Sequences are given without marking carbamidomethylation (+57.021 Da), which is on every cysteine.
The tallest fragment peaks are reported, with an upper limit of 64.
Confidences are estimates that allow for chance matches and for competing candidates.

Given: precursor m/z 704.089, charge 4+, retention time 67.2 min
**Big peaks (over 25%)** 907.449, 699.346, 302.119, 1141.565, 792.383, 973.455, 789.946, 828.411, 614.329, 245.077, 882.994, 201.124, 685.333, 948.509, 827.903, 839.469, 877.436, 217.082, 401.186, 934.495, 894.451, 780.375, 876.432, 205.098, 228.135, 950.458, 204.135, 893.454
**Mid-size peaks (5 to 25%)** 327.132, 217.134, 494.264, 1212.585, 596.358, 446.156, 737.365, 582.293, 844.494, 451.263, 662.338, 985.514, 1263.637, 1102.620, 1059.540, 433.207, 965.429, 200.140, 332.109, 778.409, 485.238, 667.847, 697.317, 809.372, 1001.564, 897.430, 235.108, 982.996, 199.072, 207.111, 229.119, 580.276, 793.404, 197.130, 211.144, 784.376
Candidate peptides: {"[+42.0106]-MQVNSEDITVAWGQAPHPLDSQYGK": "confident"}
PTMs: acetylation on the N-terminus
Formula: C123H185N33O41S
Calculated monoisotopic mass: 2812.3126 Da
Intensity explained: 34%
Residues the ladder does not order: M1-Q2, N4-T9, G13-A15, P16-H17, P18-L19, S21-Y23, G24-K25
Assigned peaks: 907.449 is y8+; 699.346 is y13++; 302.119 is b2+; 1141.565 is y10+; 792.383 is y14++; 828.411 is y15++ iso1; 827.903 is y15++; 877.436 is y16++; 401.186 is b3+; 204.135 is y2+; 446.156 is internal NSED; 582.293 is y5+; 332.109 is internal SED; 697.317 is y6+

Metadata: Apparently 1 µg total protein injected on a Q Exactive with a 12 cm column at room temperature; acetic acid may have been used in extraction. Proteolysis was carried out with trypsin. Peptide fragmentation: HCD.